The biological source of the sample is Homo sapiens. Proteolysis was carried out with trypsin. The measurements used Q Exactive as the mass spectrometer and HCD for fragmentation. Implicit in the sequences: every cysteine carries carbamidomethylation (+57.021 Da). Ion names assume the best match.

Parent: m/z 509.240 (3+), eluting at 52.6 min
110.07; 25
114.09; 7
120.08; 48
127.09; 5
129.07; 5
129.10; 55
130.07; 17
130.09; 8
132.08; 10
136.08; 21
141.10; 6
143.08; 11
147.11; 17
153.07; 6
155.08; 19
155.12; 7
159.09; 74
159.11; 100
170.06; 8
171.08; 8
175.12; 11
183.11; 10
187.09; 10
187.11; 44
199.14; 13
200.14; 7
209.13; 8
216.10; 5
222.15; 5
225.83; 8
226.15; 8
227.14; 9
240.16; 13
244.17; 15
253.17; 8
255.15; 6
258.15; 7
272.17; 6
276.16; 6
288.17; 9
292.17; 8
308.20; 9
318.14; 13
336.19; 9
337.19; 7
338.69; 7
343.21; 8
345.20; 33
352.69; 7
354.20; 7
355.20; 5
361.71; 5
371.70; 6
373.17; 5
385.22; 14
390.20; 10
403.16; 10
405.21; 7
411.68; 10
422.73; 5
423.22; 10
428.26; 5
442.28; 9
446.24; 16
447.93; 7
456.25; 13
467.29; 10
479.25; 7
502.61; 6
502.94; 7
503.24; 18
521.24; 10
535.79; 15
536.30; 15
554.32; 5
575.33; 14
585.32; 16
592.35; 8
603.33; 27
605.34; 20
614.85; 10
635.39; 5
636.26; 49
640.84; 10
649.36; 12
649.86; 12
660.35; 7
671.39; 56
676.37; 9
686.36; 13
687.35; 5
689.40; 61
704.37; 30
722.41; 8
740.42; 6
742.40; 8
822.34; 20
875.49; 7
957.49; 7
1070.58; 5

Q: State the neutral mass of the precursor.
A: Multiplying (m/z − 1.00728) by 3 gives a neutral mass of 1524.698 Da.

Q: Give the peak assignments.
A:
- immonium F, 120.08
- b2-NH3++, 127.09
- y1-H2O+, 129.10
- y1-NH3+, 130.09
- y1+, 147.11
- immonium W, 159.09
- y3-NH3++, 187.09
- b2-NH3+, 253.17
- y2-H2O+, 258.15
- y2+, 276.16
- b6++, 352.69
- y3-NH3+, 373.17
- b3+, 385.22
- y3+, 390.20
- y6-NH3++, 403.16
- y6++, 411.68
- a4+, 428.26
- b4+, 456.25
- b8++, 503.24
- y4+, 521.24
- a5+, 575.33
- b5+, 603.33
- y5+, 636.26
- a6+, 676.37
- b6-H2O+, 686.36
- b6-NH3+, 687.35
- b6+, 704.37
- y6+, 822.34

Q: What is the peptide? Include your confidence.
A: LRDAFTWN[Deamidated]MNEK (prob. 99%)